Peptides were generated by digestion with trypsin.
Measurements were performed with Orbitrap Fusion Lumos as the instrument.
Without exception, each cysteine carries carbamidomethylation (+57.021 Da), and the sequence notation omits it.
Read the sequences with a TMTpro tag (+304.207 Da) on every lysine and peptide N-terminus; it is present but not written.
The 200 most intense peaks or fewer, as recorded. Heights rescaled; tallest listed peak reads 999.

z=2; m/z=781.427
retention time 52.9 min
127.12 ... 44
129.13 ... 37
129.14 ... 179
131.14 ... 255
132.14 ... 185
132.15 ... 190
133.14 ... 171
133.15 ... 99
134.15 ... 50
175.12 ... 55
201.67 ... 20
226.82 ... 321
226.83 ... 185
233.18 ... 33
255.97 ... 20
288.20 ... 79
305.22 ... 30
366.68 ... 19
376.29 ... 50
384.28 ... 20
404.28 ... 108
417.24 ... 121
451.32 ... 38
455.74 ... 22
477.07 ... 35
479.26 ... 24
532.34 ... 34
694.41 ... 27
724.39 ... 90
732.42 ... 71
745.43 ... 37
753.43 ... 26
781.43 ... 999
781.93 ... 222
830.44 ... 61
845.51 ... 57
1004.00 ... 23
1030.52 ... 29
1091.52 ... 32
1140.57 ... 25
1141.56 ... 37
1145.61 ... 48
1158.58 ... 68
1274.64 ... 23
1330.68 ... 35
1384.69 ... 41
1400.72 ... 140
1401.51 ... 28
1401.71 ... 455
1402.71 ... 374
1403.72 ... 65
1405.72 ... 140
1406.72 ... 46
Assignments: 175.12 = y1 +R, 288.20 = y2 +I, 417.24 = y3 +E, 830.44 = y7, 1030.52 = y9 +AQ(deam), 1158.58 = y10 +Q, 404.28 = b1 +V, 532.34 = b2 +Q, 732.42 = b4 +AQ(deam), 845.51 = b5 +I, 1145.61 = b8 +QGD, 1274.64 = b9 +E, 1140.57 = y10-H2O, 1141.56 = y10-NH3, 376.29 = a1, 781.43 = p(2+), 305.22 = tag ion, 127.12 = tag reporter, 129.13 = tag reporter, 129.14 = tag reporter, 131.14 = tag reporter, 132.14 = tag reporter, 132.15 = tag reporter, 133.14 = tag reporter, 133.15 = tag reporter, 134.15 = tag reporter, 781.93 = p(2+)+i
Possible peptides:
1. VQAQ(deam)IQGDEIR: high
PTMs: deamidation on Q4
Chemical formula: C60[13C]7H113N17[15N]2O23
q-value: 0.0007
Order not fixed by the main ion series: A3-Q4, Q6-D8